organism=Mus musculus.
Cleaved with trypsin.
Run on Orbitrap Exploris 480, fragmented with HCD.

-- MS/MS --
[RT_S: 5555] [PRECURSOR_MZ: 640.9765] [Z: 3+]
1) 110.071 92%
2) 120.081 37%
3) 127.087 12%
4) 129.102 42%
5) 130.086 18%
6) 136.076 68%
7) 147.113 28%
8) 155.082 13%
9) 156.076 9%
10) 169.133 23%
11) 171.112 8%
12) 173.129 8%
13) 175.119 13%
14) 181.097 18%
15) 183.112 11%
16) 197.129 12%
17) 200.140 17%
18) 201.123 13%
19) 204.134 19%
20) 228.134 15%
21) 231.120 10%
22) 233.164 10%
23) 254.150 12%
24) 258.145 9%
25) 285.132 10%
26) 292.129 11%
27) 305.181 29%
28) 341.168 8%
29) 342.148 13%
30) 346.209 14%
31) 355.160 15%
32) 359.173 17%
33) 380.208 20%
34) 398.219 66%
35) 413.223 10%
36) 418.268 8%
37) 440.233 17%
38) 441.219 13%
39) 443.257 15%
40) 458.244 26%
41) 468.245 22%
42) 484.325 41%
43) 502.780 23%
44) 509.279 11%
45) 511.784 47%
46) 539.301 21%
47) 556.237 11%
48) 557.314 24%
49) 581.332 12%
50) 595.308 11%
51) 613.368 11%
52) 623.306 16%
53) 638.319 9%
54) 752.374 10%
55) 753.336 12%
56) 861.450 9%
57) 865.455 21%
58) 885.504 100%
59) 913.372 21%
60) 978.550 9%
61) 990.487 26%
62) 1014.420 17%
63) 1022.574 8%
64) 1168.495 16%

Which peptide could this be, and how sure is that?
- QVMVVPVGPTC[Carbamidomethyl]DEYAQK [99%]

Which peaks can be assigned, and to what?
ion	m/z
imm(Y)	136.076
y1-H2O	129.102
y1	147.113
b4	458.244
b5	557.314
b5-H2O	539.301
y7	913.372
y1-NH3	130.086
a2	200.140
b4-H2O	440.233
y8	1014.420
b3	359.173
y10	1168.495
b2	228.134
y3	346.209
b3-NH3	342.148
b4-NH3	441.219
y6	753.336
internal-PVG	254.150
y9^2+	556.237
y4	509.279
y2-NH3	258.145
y5	638.319
b3-H2O	341.168

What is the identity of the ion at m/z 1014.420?
That peak, m/z 1014.420, is y8: the last 8 residues (TCDEYAQK), charge 1+.